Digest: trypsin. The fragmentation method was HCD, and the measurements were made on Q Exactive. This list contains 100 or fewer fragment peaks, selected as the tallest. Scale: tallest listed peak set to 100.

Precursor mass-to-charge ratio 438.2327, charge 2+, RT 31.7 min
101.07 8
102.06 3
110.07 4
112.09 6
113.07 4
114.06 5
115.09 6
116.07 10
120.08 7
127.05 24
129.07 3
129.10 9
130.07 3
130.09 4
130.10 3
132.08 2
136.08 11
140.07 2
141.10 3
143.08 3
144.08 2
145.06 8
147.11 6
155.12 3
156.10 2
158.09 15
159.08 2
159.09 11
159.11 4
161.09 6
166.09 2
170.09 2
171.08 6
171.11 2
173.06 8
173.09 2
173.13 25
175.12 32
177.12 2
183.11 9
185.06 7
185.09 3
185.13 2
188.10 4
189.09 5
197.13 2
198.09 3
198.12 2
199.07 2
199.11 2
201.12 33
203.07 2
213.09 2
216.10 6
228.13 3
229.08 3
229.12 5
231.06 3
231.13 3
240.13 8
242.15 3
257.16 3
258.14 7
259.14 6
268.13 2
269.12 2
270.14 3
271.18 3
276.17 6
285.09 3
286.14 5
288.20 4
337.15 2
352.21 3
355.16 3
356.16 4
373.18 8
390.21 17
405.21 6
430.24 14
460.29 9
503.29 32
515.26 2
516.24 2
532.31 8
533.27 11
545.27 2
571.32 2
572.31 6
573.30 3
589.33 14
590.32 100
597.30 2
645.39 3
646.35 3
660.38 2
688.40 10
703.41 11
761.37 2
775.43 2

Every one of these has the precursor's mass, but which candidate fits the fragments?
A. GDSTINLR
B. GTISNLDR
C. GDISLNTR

C fits best.

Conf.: almost certain, 99%
Explained peaks: 112.09 -> immonium R-NH3 | 145.06 -> a2 | 158.09 -> y1-NH3 | 173.06 -> b2 | 175.12 -> y1 | 258.14 -> a3 | 259.14 -> y2-NH3 | 268.13 -> b3-H2O | 276.17 -> y2 | 286.14 -> b3 | 352.21 -> y6++ | 355.16 -> b4-H2O | 373.18 -> y3-NH3 | 390.21 -> y3 | 503.29 -> y4 | 572.31 -> y5-H2O | 573.30 -> y5-NH3 | 590.32 -> y5 | 703.41 -> y6